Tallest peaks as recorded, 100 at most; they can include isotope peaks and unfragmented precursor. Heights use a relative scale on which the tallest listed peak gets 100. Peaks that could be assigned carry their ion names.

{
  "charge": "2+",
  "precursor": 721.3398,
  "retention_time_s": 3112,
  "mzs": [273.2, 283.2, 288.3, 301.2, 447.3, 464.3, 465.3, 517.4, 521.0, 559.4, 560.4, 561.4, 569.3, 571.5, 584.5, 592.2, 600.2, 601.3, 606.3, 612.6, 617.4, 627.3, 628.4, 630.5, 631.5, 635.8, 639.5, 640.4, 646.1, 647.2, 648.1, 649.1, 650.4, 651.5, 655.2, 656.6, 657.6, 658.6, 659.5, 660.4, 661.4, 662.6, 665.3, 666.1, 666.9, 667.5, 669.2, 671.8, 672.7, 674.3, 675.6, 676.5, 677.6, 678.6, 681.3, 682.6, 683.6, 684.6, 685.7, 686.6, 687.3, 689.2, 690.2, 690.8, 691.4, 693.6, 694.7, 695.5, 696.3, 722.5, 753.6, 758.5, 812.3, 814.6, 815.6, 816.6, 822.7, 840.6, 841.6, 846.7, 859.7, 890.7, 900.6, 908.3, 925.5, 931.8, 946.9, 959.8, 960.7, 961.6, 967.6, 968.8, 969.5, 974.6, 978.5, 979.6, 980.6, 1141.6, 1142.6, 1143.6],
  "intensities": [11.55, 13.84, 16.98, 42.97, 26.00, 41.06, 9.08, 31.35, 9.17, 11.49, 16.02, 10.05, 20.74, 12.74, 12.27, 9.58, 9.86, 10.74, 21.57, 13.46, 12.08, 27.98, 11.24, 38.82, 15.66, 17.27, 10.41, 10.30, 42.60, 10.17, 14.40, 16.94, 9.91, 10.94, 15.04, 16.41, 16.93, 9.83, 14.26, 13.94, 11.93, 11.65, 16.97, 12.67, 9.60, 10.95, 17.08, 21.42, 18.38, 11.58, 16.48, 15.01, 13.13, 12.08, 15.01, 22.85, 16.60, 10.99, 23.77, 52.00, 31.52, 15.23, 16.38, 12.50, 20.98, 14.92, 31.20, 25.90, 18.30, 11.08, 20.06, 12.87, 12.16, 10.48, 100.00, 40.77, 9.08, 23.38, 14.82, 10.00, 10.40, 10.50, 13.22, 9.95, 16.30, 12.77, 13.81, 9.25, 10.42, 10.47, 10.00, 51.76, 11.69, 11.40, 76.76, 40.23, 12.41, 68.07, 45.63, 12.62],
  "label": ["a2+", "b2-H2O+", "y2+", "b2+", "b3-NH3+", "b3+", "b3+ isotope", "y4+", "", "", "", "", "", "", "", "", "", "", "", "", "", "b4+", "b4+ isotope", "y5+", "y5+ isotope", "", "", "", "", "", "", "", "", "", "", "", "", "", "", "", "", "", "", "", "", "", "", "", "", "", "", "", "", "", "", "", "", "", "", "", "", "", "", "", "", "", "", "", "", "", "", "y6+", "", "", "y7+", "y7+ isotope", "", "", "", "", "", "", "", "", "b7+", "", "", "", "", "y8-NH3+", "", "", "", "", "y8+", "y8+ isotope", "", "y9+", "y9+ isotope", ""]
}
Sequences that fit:
* [+57.0215]-NEYYGQLNDLR - 0.70
* NE[+57.0215]YYGQLNDLR - 0.15
* something else - 0.15
The fragments leave the site open.
Measured neutral mass: 1440.665 Da

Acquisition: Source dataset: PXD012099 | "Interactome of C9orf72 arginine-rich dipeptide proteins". Species sampled: Drosophila melanogaster. Peptides were generated by digestion with trypsin. Fragmentation by CID; spectra measured on LTQ Orbitrap Velos. Fragment masses are of low resolution, good to about 0.5 m/z.